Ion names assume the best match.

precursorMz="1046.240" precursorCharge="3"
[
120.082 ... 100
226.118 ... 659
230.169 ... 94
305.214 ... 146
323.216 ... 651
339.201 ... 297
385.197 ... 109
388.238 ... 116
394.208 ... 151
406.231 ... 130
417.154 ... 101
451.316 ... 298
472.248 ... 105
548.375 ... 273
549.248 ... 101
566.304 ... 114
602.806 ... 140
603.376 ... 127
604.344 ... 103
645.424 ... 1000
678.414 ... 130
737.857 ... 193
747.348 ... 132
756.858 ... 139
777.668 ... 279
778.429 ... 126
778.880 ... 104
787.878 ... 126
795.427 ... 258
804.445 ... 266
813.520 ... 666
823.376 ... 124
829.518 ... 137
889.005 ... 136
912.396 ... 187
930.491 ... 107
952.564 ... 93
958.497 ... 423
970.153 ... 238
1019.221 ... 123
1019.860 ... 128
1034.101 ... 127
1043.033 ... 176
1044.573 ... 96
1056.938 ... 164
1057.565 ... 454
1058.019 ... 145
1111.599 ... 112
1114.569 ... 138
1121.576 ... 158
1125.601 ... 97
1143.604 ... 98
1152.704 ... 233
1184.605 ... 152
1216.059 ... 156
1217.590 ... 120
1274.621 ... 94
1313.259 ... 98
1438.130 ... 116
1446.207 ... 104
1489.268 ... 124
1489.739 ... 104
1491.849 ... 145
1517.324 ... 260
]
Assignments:
451.316	y1 +K(+304.21)
548.375	y2 +P
645.424	y3 +P
323.216	y3 2+
813.520	y5 +PA
795.427	b4
958.497	b5 +Y
1057.565	b6 +V
1217.590	b7 +C(+57.02)
339.201	int QIP
417.154	int C(+57.02)QQ
604.344	int PQLPAP
120.082	immonium F
305.214	cleaved tag
First choice: (+304.21)-QFSQYVC(+57.02)QQTGLQIPQLPAPPK(+304.21) [0.90]
Monoisotopic mass: 3135.7036 Da
Explained intensity: 39%
Cleavages seen: 8 of 21
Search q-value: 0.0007
Species: Homo sapiens
Precursor neutral mass: 3135.698 Da
Specificity: one end was not made by the enzyme

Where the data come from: Sample origin: Homo sapiens. Conditions of this sample: run type: fraction series; material: spinal cord tissue; extract: high-pH reversed-phase peptide fraction; fraction: 28. Proteins were cut into peptides with trypsin. Instrument: Orbitrap Astral, HCD.